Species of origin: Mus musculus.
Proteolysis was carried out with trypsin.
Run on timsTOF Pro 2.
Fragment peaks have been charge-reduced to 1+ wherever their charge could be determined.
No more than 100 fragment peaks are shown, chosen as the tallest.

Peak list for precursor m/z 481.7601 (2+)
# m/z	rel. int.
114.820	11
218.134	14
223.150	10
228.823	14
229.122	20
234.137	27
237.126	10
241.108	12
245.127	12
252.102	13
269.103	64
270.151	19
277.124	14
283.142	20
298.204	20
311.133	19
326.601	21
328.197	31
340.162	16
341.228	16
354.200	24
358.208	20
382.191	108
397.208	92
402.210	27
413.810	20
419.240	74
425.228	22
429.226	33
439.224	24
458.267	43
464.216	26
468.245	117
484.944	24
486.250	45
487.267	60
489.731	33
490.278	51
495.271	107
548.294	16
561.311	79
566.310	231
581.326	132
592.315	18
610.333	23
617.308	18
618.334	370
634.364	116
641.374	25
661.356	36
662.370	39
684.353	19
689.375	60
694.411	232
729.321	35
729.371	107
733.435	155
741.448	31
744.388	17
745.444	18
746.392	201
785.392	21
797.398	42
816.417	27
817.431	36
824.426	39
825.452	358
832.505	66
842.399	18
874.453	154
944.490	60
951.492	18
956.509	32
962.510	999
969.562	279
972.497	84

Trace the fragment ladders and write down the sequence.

The precursor m/z of 481.7601 at charge 2+ translates to a neutral mass of 961.506 Da.

y ions: C-terminus first, starting mass water plus a proton (19.018):
y ion 397.208: +378.190 = a gap of unknown composition
y ion 468.245: +71.037 = A
y ion 581.326: +113.081 = L/I
y ion 694.411: +113.085 = L/I
y ion 825.452: +131.041 = M
Mass difference, last y ion to MH+: 137.06 = H

The b series is read from the N-terminus and starts from a proton (1.007):
b2 269.103: +268.096 = perhaps H + M (order unknown)
b3 382.191: +113.088 = L/I
b4 495.271: +113.080 = L/I
b5 566.310: +71.039 = A
b6 729.371: +163.061 = Y
b7 816.417: +87.046 = S
Step from the final b ion to the whole peptide (MH+ - H2O): 128.09 = K

So the match is HMILAYSK, and its mass works out to 961.506 Da. Telling L from I takes more than these masses.

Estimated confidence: confident, 99%
Fragment assignments:
| m/z | ion |
|---|---|
| 962.510 | precursor |
| 825.452 | y7 |
| 694.411 | y6 |
| 566.310 | b5 |
| 581.326 | y5 |
| 468.245 | y4 |
| 382.191 | b3 |
| 729.371 | b6 |
| 495.271 | b4 |
| 397.208 | y3 |
| 269.103 | b2 |
| 816.417 | b7 |
| 354.200 | a3 |
| 548.294 | b5-H2O |
| 241.108 | a2 |